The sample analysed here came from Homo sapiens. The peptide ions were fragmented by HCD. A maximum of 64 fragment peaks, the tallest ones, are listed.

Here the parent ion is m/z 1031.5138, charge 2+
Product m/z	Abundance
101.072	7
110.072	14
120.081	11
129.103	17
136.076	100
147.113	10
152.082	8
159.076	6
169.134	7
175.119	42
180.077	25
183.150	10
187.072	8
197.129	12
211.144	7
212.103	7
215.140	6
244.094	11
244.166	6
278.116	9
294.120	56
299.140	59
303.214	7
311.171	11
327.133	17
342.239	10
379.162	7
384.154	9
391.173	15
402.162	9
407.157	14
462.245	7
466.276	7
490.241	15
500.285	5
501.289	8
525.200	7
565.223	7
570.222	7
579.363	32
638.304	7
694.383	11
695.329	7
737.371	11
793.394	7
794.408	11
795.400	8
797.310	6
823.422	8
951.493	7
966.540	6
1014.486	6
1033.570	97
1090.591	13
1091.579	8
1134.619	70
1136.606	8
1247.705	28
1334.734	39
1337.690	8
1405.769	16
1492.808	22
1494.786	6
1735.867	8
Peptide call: YYGGESASITPLEDLYKR 0.99
Modifications: none
Molecular formula: C93H140N22O31
Monoisotopic mass: 2061.0055 Da
Precursor error: +3.7 ppm
Share of listed intensity explained: 64%
Bond coverage: 14 of 17
Protein: Rab GDP dissociation inhibitor beta (GDI2, P50395)
Residues: 38-55
Protein's organism: Homo sapiens
Observed mass: 2061.013 Da
Identified fragments: imm. Y at 136.076; int. SA at 159.076; y1 at 175.119; int. PL-28 at 183.150; int. GE at 187.072; int. IT-18 at 197.129; int. PL at 211.144; int. IT at 215.140; int. GGE at 244.094; int. YGG at 278.116; a2 at 299.140; y2 at 303.214; b2 at 327.133; b3 at 384.154; int. YGGE at 407.157; y3 at 466.276; b5 at 570.222; y4 at 579.363; y5 at 694.383; b8-18 at 797.310; y6 at 823.422; y8 at 1033.570; y9 at 1134.619; y10 at 1247.705; y11 at 1334.734; y12 at 1405.769; y13 at 1492.808; y16 at 1735.867